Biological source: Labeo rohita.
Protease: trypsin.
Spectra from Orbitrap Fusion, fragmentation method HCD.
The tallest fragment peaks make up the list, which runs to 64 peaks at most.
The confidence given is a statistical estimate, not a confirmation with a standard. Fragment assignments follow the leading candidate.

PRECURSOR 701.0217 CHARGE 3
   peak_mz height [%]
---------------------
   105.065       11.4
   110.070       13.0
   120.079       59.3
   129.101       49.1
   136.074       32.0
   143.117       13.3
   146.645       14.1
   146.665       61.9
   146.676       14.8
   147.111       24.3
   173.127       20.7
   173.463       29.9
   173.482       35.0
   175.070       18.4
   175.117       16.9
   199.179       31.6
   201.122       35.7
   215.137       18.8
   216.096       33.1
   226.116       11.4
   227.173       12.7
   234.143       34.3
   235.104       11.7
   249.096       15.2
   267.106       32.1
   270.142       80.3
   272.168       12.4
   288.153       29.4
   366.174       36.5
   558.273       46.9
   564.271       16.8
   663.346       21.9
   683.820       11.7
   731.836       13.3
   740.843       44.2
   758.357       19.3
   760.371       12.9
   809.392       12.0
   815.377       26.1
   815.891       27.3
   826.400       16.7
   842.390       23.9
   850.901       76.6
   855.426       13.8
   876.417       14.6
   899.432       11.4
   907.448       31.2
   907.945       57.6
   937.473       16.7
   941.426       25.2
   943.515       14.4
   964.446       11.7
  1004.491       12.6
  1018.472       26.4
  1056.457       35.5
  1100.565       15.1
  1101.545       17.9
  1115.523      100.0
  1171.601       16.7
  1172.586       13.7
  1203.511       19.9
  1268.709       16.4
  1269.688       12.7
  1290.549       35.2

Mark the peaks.
b3-H2O+ at 270.142, y15++ at 850.901, imm(F) at 120.079, y16++ M+1 at 907.945, y1-H2O+ at 129.101, y2+ at 234.143, imm(Y) at 136.074, y16++ at 907.448, b3+ at 288.153, y14++ at 815.377, y1+ at 147.111, y15-NH3++ at 842.390, y13++ at 758.357, b2+ at 175.070, y10+ at 1171.601, y8+ at 937.473, y9+ at 1100.565, y7+ at 809.392

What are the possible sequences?
SSIIANSQEAYKDAFEISK
Confidence: 99%

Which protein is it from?
14-3-3 protein beta/alpha-A (H4Q32_017617, A0ABQ8LZ43), residues 217 to 235 (not unique: other genes encoding it, 1).

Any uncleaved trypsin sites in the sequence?
Yes: after K12 (1 in all).